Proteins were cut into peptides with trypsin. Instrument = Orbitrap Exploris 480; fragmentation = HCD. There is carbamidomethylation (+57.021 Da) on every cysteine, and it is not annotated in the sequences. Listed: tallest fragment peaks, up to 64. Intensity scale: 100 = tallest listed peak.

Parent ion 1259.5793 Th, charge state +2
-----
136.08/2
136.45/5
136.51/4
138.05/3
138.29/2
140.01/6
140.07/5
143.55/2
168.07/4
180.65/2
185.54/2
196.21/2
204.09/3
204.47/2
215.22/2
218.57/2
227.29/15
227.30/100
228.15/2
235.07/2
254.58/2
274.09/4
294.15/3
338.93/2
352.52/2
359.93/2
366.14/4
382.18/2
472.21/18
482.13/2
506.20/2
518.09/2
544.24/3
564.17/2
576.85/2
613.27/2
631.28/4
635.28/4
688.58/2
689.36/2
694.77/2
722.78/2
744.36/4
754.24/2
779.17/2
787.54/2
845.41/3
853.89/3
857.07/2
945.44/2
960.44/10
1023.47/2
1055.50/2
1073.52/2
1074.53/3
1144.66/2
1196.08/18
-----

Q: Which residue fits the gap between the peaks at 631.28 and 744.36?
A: A gap of 113.08 fits leucine or isoleucine (L/I), residue mass 113.08.

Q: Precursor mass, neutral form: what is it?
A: 2517.144 Da, the result of (m/z minus 1.00728) times 2.

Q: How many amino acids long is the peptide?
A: The peptide is 20 residues long.

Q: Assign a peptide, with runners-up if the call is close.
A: {"RAEDYPIDLYYLM[Oxidation]DLSYSM[Oxidation]K": "99%"}

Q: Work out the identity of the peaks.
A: 294.15 -> y2; 544.24 -> y4; 631.28 -> y5; 744.36 -> y6; 228.15 -> b2; 472.21 -> b4; 635.28 -> b5; 845.41 -> b7; 960.44 -> b8; 1073.52 -> b9; 613.27 -> y5-H2O; 136.08 -> immonium Y